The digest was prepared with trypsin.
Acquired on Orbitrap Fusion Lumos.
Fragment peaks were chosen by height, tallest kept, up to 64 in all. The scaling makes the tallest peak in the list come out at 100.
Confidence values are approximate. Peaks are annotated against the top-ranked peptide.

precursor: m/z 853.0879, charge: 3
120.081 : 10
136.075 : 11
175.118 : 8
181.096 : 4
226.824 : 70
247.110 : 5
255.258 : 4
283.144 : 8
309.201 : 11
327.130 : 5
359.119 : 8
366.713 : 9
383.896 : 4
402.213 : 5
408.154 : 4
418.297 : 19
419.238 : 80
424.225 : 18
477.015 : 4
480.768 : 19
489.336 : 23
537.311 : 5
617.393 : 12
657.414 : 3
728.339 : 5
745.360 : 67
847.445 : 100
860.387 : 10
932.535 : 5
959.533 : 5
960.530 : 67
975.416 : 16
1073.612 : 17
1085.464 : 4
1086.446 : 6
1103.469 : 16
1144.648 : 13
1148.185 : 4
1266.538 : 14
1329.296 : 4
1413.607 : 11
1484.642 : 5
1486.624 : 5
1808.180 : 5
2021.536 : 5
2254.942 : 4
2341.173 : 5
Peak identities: 847.445 [b5] | 419.238 [y3] | 745.360 [y6] | 960.530 [b6] | 489.336 [b2] | 418.297 [b1] | 1073.612 [b7] | 1103.469 [y9] | 975.416 [y8] | 1266.538 [y10] | 1144.648 [b8] | 617.393 [b3] | 1413.607 [y11] | 136.075 [immonium Y] | 860.387 [y7] | 120.081 [immonium F] | 359.119 [internal QDD] | 175.118 [y1] | 1086.446 [y9-NH3] | 932.535 [a6] | 402.213 [y3-NH3] | 327.130 [internal DPN] | 728.339 [y6-NH3] | 1484.642 [y12] | 1085.464 [y9-H2O]
Plausible peptides:
1) [+304.2071]-LAQDDLLAFYQDDPNDPFR [confident, 99%]
Modifications: a TMTpro tag on the N-terminus
Formula: C109[13C]7H170N26[15N]2O37
Calculated mass: 2556.2457 Da
Precursor error: -1.5 ppm
Share of listed intensity explained: 73%
Residues the ladder does not order: P14-D16, P17-F18